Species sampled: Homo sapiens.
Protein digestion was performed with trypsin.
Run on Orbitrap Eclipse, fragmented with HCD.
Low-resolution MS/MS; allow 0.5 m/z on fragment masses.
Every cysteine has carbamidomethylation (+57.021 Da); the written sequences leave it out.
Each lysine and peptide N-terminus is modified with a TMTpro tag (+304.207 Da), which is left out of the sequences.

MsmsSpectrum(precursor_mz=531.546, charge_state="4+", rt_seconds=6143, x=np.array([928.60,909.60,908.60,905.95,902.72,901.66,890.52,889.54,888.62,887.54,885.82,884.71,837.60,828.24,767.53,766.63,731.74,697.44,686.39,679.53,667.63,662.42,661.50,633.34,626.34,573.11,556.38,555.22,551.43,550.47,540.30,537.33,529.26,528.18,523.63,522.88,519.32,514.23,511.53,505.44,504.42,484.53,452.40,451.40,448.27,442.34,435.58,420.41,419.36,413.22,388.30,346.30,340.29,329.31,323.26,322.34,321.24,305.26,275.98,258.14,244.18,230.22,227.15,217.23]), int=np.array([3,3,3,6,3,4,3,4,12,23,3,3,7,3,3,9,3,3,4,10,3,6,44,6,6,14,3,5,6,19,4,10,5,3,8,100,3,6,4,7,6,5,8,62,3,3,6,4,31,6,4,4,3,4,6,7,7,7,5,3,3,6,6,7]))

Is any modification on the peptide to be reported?
None to report.

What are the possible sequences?
NLEPEWAAAASEVK, probability 0.99

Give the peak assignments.
419.36 b1+, 420.41 b1+ isotope, 451.40 y1+, 452.40 y1+ isotope, 504.42 a2+, 537.33 b6++, 550.47 y2+, 551.43 y2+ isotope, 573.11 b7++, 661.50 b3+, 662.42 b3+ isotope, 679.53 y3+, 766.63 y4+, 767.53 y4+ isotope, 837.60 y5+, 887.54 b5+, 888.62 b5+ isotope, 908.60 y6+